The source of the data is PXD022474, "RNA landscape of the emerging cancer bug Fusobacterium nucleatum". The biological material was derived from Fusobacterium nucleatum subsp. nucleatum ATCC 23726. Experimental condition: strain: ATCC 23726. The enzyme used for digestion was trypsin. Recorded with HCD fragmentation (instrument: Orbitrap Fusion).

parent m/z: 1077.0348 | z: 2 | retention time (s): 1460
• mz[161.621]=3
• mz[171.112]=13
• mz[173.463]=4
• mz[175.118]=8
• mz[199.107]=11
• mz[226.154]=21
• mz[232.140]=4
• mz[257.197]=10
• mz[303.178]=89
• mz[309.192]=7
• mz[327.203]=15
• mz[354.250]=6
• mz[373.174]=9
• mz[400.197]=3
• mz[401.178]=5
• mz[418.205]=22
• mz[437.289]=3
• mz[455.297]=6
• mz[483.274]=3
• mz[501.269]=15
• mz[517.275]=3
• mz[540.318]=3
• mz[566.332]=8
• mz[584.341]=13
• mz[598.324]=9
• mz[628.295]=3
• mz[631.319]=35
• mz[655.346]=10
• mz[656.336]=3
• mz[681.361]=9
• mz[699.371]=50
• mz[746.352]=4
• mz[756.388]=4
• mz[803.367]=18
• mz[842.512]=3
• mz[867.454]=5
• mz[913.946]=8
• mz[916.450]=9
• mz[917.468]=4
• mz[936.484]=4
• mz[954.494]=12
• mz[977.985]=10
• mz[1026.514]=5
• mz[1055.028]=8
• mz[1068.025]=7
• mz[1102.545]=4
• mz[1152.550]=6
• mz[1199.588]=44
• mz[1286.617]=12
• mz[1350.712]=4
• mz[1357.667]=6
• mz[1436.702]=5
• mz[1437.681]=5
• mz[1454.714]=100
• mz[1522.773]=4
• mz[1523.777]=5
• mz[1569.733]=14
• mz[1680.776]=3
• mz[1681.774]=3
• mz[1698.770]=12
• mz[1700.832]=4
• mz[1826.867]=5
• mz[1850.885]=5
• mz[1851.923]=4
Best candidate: TPKKEDPASPWLGDNVN[Deamidated]AGR
Assignment confidence: high, 99%
Mods: deamidation on N17 | Theoretical neutral mass: 2152.0549 Da | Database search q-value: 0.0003 | Protein's organism: Fusobacterium nucleatum | Residues whose order the peaks leave open: none
Matched peaks: 171.112 -> a2 | 175.118 -> y1 | 199.107 -> b2 | 226.154 -> PK internal | 232.140 -> y2 | 257.197 -> KK internal | 303.178 -> y3 | 309.192 -> b3-H2O | 327.203 -> b3 | 354.250 -> PKK internal | 373.174 -> KED internal | 400.197 -> y4-H2O | 401.178 -> y4-NH3 | 418.205 -> y4 | 437.289 -> b4-H2O | 455.297 -> b4 | 501.269 -> KKED internal | 517.275 -> y5 | 566.332 -> b5-H2O | 584.341 -> b5 | 598.324 -> PKKED internal | 631.319 -> y6 | 681.361 -> b6-H2O | 699.371 -> b6 | 746.352 -> y7 | 803.367 -> y8 | 867.454 -> b8 | 913.946 -> y17++ | 916.450 -> y9 | 936.484 -> b9-H2O | 954.494 -> b9 | 977.985 -> y18++ | 1026.514 -> y19++ | 1068.025 -> prec-H2O++ | 1102.545 -> y10 | 1199.588 -> y11 | 1286.617 -> y12 | 1350.712 -> b12 | 1357.667 -> y13 | 1436.702 -> y14-H2O | 1437.681 -> y14-NH3 | 1454.714 -> y14 | 1522.773 -> b14 | 1523.777 -> b14 isotope | 1569.733 -> y15 | 1680.776 -> y16-H2O | 1681.774 -> y16-NH3 | 1698.770 -> y16 | 1826.867 -> y17 | 1850.885 -> b17